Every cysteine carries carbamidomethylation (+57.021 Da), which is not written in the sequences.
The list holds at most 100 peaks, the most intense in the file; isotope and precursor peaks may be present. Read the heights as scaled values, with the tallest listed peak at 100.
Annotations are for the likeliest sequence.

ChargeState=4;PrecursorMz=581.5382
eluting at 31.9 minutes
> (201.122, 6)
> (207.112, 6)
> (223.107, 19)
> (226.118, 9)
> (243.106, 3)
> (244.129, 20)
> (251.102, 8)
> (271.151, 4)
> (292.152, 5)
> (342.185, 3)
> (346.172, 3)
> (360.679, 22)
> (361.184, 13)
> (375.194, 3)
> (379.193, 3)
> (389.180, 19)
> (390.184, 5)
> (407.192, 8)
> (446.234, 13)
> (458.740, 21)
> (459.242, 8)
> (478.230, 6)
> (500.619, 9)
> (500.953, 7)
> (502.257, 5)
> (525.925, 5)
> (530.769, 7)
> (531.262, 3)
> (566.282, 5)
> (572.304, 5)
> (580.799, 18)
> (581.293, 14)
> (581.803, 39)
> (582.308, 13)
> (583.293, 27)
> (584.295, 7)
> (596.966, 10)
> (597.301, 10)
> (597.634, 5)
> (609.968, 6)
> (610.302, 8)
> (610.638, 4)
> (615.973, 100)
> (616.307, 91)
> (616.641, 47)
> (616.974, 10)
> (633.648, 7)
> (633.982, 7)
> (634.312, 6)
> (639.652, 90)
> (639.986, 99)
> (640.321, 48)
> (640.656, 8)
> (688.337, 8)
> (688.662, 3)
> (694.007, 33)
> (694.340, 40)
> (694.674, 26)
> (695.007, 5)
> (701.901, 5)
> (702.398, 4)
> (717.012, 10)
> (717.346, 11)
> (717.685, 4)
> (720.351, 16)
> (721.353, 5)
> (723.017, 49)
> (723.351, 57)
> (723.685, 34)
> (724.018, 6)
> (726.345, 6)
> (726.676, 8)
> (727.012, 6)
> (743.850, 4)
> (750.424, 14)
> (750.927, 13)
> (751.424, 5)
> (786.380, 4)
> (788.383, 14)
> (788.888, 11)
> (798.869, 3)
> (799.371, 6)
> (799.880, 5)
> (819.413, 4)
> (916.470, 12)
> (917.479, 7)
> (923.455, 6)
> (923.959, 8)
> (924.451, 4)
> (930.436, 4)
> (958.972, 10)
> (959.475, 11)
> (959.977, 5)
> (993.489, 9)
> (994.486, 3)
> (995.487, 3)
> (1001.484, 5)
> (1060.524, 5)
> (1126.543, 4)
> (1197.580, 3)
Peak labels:
y3+ +AER: 375.19
y4+ +A: 446.23
y5+ +H: 583.29
y5++: 292.15
y6+ +H: 720.35
y6++: 360.68
y7+ +V: 819.41
y8+ +P: 916.47
y8++: 458.74
y9++ +S: 502.26
y10+ +G: 1060.52
y10++: 530.77
y11++ +A: 566.28
y15++: 788.38
y15+++: 525.93
y17+++ +GR: 596.97
y18++ +G: 923.46
y18+++: 615.97
y19++ +A: 958.97
y19+++: 639.65
y20+++ +Y: 694.01
y21+++ +S: 723.02
b2+ +[+43.0058]-LS: 244.13
b3+ +Y: 407.19
b4+ +A: 478.23
b21+++: 717.01
b2-H2O+: 226.12
b3-H2O+: 389.18
b15-H2O++: 743.85
b18-H2O++: 930.44
b20-H2O++: 1001.48
a3+: 379.19
int(SY-CO): 223.11
int(SY): 251.10
int(GGR): 271.15
int(AGGR): 342.19
y6++ iso1: 361.18
b3-H2O+ iso1: 390.18
y8++ iso1: 459.24
y5+ iso1: 584.30
y17+++ iso1: 597.30
y17+++ iso2: 597.63
y18+++ iso1: 616.31
y18+++ iso2: 616.64
y18+++ iso3: 616.97
y19+++ iso1: 639.99
y19+++ iso2: 640.32
y19+++ iso3: 640.66
y20+++ iso1: 694.34
y20+++ iso2: 694.67
y20+++ iso3: 695.01
b21+++ iso1: 717.35
b21+++ iso2: 717.69
y6+ iso1: 721.35
y21+++ iso1: 723.35
y21+++ iso2: 723.69
y21+++ iso3: 724.02
y15++ iso1: 788.89
y8+ iso1: 917.48
y18++ iso1: 923.96
y19++ iso1: 959.48
y19++ iso2: 959.98
Top candidate: [+43.0058]-LSYAGGRPPSYAGSPVHHAAER
Confidence in the match: 0.99
Molecular formula: C101H151N33O31
Calculated mass: 2322.1254 Da
Precursor error: -0.7 ppm
Matched intensity: 81%
Backbone bonds with an ion: 16 of 21
From protein: SRC kinase signaling inhibitor 1 (SRCIN1, Q9C0H9)
Position in protein: 330-351
Protein's organism: Homo sapiens

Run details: The sample material stems from Homo sapiens. Sample details: strain: BT-474; material: cultured breast cancer cells; extract: full proteome, hydrophilic strong anion exchange fractionation; fraction: 3. The peptides come from proteins digested with trypsin. The fragmentation method was HCD.